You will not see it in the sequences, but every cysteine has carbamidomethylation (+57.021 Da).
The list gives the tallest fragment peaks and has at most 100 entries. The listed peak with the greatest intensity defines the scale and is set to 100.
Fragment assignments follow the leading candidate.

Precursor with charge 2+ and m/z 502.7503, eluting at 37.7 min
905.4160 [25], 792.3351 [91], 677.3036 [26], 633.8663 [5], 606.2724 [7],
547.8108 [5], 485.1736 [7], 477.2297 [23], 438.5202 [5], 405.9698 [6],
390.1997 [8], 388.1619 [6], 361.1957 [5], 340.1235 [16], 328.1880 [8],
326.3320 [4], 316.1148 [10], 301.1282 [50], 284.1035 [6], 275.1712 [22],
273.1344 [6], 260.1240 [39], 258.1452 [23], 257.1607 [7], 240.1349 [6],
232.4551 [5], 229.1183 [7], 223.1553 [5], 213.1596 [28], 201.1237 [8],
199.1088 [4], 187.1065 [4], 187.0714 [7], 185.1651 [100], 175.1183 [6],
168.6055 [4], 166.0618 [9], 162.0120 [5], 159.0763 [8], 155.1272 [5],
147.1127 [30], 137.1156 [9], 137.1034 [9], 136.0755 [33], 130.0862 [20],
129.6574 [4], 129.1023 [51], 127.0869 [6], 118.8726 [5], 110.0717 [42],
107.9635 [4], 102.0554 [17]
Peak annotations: 147.1127 (y1), 275.1712 (y2), 390.1997 (y3), 477.2297 (y4), 606.2724 (y5), 677.3036 (y6), 792.3351 (y7), 905.4160 (y8), 213.1596 (b2), 328.1880 (b3), 129.1023 (y1-H2O), 130.0862 (y1-NH3), 257.1607 (y2-H2O), 258.1452 (y2-NH3), 388.1619 (y7-NH3^2+), 185.1651 (a2), 159.0763 (int. DA-CO), 187.0714 (int. DA), 201.1237 (int. LD-CO), 229.1183 (int. LD), 316.1148 (int. DAE), 102.0554 (imm(E))
Interpretation: VLDAESDQK, very strong, 99%
PTMs: none; Calculated monoisotopic mass: 1003.4822 Da; Precursor mass error: +3.8 ppm; Explained intensity: 62%; Backbone bonds with an ion: 8 of 8; Protein match: Interferon-inducible protein AIM2 (AIM2, O14862); Residues: 227-235; Organism: Homo sapiens

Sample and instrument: Origin (species): Homo sapiens. Recorded for this sample: material: formalin-fixed paraffin-embedded tumor tissue; clinical group: diffuse large B-cell lymphoma; mixed: patient tumor and super-SILAC cell line standard; extract: tryptic peptides, strong anion exchange fractionation. The proteins were cleaved with trypsin. The peptide ions were fragmented by HCD.